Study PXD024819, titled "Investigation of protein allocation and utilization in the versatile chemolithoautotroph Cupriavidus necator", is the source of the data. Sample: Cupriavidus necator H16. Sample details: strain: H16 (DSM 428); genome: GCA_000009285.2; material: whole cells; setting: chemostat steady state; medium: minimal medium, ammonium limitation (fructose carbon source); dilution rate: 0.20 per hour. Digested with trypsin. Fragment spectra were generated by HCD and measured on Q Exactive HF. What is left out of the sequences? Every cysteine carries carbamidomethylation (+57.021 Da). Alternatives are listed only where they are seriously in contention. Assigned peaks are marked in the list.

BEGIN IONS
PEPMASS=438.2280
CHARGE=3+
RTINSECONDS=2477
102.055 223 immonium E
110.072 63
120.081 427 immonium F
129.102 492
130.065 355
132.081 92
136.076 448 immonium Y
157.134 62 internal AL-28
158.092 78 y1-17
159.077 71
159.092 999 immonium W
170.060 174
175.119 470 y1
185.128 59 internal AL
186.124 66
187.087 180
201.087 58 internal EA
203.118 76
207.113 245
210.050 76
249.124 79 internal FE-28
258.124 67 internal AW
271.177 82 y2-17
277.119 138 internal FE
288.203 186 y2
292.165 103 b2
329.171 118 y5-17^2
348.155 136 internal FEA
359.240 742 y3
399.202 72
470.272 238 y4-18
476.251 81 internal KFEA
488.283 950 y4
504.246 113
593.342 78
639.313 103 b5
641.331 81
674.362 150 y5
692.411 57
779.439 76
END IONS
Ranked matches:
- YKFEAWEALR	very high
Formula: C63H89N15O16
Theoretical neutral mass: 1311.6612 Da
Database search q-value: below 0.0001
From protein: Acyl-CoA-binding protein (H16_A2119, Q0K9V3)
Position in protein: 56-65
Species: Cupriavidus necator
Residues the ladder does not order: Y1-K2, F3-A5